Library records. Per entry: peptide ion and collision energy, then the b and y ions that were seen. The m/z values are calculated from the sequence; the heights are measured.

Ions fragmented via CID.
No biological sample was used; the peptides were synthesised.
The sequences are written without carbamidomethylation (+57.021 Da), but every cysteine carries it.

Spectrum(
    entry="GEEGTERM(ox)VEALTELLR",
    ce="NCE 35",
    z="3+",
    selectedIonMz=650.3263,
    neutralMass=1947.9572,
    mz=[187.071, 288.203, 316.114, 373.135, 401.287, 408.253, 453.685, 472.774, 474.183, 503.219, 522.308, 530.330, 567.740, 595.826, 603.226, 631.377, 659.801, 673.877, 710.325, 738.398, 744.461, 759.327, 774.846, 788.922, 815.499, 817.433, 831.388, 881.954, 887.930, 906.362, 944.541, 946.475, 1005.431, 1043.609, 1134.473, 1205.510, 1318.594],
    intensity=[10, 100, 50, 30, 180, 10, 60, 20, 30, 210, 60, 380, 490, 30, 660, 1000, 150, 70, 350, 210, 290, 30, 160, 100, 440, 190, 260, 370, 180, 40, 240, 10, 60, 30, 40, 40, 10],
    annotation=["b2", "y2", "b3", "b4", "y3", "y7++", "b8++", "y8++", "b5", "b9++", "y9++", "y4", "b10++", "y10++", "b6", "y5", "b12++", "y11++", "b13++", "y12++", "y6", "b7", "b14++", "y13++", "y7", "y14++", "b15++", "y15++", "b16++", "b8", "y8", "y16++", "b9", "y9", "b10", "b11", "b12"]
)

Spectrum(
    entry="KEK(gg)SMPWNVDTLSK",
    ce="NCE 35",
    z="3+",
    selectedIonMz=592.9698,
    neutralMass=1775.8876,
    mz=[234.145, 331.690, 347.229, 359.681, 388.711, 408.208, 448.277, 481.751, 500.283, 501.247, 530.277, 558.269, 563.304, 587.315, 607.803, 639.313, 662.372, 665.316, 715.840, 718.355, 760.382, 772.382, 776.415, 815.408, 824.904, 962.494, 1001.487, 1059.547],
    intensity=[20, 10, 20, 70, 50, 160, 60, 20, 60, 430, 1000, 290, 330, 110, 130, 20, 270, 60, 20, 620, 40, 50, 430, 50, 60, 80, 30, 90],
    annotation=["y2", "y6++", "y3", "b5++", "y7++", "b6++", "y4", "y8++", "b3", "b7++", "y9++", "b8++", "y5", "b4", "b9++", "y11++", "y6", "b10++", "b11++", "b5", "y12++", "b12++", "y7", "b6", "y13++", "y8", "b7", "y9"]
)

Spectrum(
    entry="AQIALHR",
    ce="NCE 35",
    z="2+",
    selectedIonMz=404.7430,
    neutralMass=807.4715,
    mz=[175.119, 200.103, 305.195, 312.178, 313.187, 369.224, 384.224, 425.262, 496.299, 497.308, 609.383, 634.367],
    intensity=[140, 700, 160, 180, 210, 100, 110, 260, 820, 230, 1000, 80],
    annotation=["y1", "b2", "y5++", "y2", "b3", "y6++", "b4", "y3", "y4", "b5", "y5", "b6"]
)

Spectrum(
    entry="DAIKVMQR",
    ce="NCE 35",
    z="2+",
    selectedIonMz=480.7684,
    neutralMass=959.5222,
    mz=[175.119, 187.071, 300.155, 303.178, 331.194, 387.736, 423.255, 428.250, 434.218, 527.319, 533.286, 658.359, 661.381, 774.465, 786.418],
    intensity=[80, 90, 90, 60, 370, 410, 570, 60, 520, 130, 1000, 40, 790, 70, 40],
    annotation=["y1", "b2", "b3", "y2", "y5++", "y6++", "y7++", "b4", "y3", "b5", "y4", "b6", "y5", "y6", "b7"]
)

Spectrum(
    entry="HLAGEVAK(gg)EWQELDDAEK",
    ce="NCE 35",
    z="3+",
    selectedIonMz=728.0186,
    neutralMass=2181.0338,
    mz=[251.150, 276.155, 304.164, 322.187, 347.193, 379.209, 410.190, 460.751, 462.219, 508.251, 525.272, 567.259, 577.246, 607.320, 618.312, 631.780, 678.357, 682.341, 690.330, 746.863, 752.849, 788.368, 803.405, 819.373, 837.902, 860.918, 902.423, 918.432, 920.495, 930.934, 947.432, 953.950, 966.453, 1018.471, 1022.995, 1049.537, 1133.511, 1235.617, 1262.554, 1504.691],
    intensity=[210, 30, 90, 30, 110, 10, 10, 50, 190, 120, 50, 90, 240, 310, 140, 10, 460, 110, 810, 50, 110, 150, 60, 500, 50, 190, 30, 150, 130, 280, 290, 40, 1000, 130, 120, 130, 310, 30, 180, 20],
    annotation=["b2", "y2", "b6++", "b3", "y3", "b4", "y7++", "b8++", "y4", "b5", "b9++", "y9++", "y5", "b6", "b10++", "y10++", "b7", "b11++", "y6", "b12++", "y11++", "y12++", "b13++", "y7", "y13++", "b14++", "y14++", "b15++", "b8", "y15++", "y8", "b16++", "y16++", "b17++", "y17++", "b9", "y9", "b10", "y10", "y11"]
)

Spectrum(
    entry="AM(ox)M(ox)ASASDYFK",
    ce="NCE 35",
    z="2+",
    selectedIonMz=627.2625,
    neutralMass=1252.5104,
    mz=[219.080, 294.181, 366.115, 409.190, 437.152, 457.245, 518.226, 524.184, 572.271, 591.744, 595.221, 659.304, 682.253, 730.341, 797.280, 817.373, 888.410, 960.344, 1035.445, 1107.412],
    intensity=[180, 80, 160, 50, 210, 120, 140, 90, 110, 310, 690, 280, 30, 340, 70, 730, 530, 80, 1000, 80],
    annotation=["b2", "y2", "b3", "y7++", "b4", "y3", "y9++", "b5", "y4", "y10++", "b6", "y5", "b7", "y6", "b8", "y7", "y8", "b9", "y9", "b10"]
)

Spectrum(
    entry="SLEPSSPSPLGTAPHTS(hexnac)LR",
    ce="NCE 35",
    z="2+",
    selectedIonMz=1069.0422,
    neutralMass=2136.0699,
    mz=[514.251, 578.314, 601.283, 679.362, 768.904, 785.368, 812.420, 882.420, 904.463, 913.474, 968.984, 984.511, 995.504, 1025.526, 1052.526, 1085.559, 1142.580, 1153.573, 1224.611, 1255.664, 1352.717, 1439.749, 1458.722, 1536.802, 1559.770, 1623.834, 1807.918, 1962.965],
    intensity=[10, 30, 90, 70, 80, 100, 50, 40, 1000, 410, 340, 140, 90, 30, 40, 30, 170, 70, 270, 10, 130, 30, 80, 210, 50, 20, 30, 30],
    annotation=["b5", "y3", "b6", "y4", "y13++", "b8", "y14++", "b9", "y16++", "y6", "y17++", "y7", "b10", "y18++", "b11", "y8", "y9", "b12", "b13", "y10", "y11", "y12", "b15", "y13", "b16", "y14", "y16", "b18"]
)

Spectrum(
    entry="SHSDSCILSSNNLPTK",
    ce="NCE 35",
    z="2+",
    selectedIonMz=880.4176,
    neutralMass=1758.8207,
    mz=[312.130, 345.213, 427.157, 458.297, 487.269, 514.189, 537.730, 572.340, 623.827, 651.773, 674.220, 686.383, 708.315, 724.856, 756.841, 773.415, 787.304, 807.365, 836.902, 860.447, 900.388, 973.531, 987.420, 1074.452, 1086.615, 1188.495, 1246.646, 1302.538, 1333.678, 1415.622, 1448.705, 1535.737],
    intensity=[68, 523, 136, 136, 23, 68, 23, 91, 45, 45, 159, 182, 45, 23, 159, 841, 477, 91, 159, 1000, 568, 705, 227, 68, 227, 68, 182, 91, 227, 886, 227, 568],
    annotation=["b3", "y3", "b4", "y4", "y9++", "b5", "b10++", "y5", "y11++", "b12++", "b6", "y6", "b13++", "y13++", "b14++", "y7", "b7", "b15++", "y15++", "y8", "b8", "y9", "b9", "b10", "y10", "b11", "y11", "b12", "y12", "b13", "y13", "y14"]
)

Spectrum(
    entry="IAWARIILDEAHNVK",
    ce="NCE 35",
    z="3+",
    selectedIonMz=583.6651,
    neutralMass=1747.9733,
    mz=[185.128, 349.185, 356.219, 360.224, 406.698, 412.761, 463.241, 469.303, 497.283, 519.783, 526.816, 568.320, 598.346, 654.375, 689.894, 695.385, 697.363, 711.430, 752.407, 782.933, 801.941, 812.390, 818.452, 824.514, 925.474, 937.598, 1052.625],
    intensity=[30, 10, 20, 20, 40, 20, 40, 10, 60, 20, 20, 70, 20, 20, 140, 30, 50, 70, 60, 1000, 90, 100, 340, 80, 70, 30, 30],
    annotation=["b2", "y6++", "b6++", "y3", "y7++", "b7++", "y8++", "b8++", "y4", "y9++", "b9++", "y5", "b5", "y11++", "y12++", "b12++", "y6", "b6", "b13++", "y13++", "b14++", "y7", "y14++", "b7", "y8", "b8", "b9"]
)

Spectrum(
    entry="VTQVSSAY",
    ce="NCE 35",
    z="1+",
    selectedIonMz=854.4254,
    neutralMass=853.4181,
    mz=[329.182, 428.250, 515.282, 526.251, 602.314, 654.309, 673.352],
    intensity=[70, 150, 70, 60, 120, 80, 1000],
    annotation=["b3", "b4", "b5", "y5", "b6", "y6", "b7"]
)

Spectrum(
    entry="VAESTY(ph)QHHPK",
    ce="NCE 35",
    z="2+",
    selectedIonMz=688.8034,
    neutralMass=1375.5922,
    mz=[244.166, 381.224, 445.189, 518.283, 603.751, 615.751, 639.269, 859.323, 889.372, 990.419, 996.382, 1077.451, 1133.441, 1206.494],
    intensity=[700, 330, 310, 240, 890, 120, 1000, 140, 430, 480, 210, 150, 950, 180],
    annotation=["y2", "y3", "y6++", "y4", "y9++", "b10++", "y10++", "b7", "y6", "y7", "b8", "y8", "b9", "y9"]
)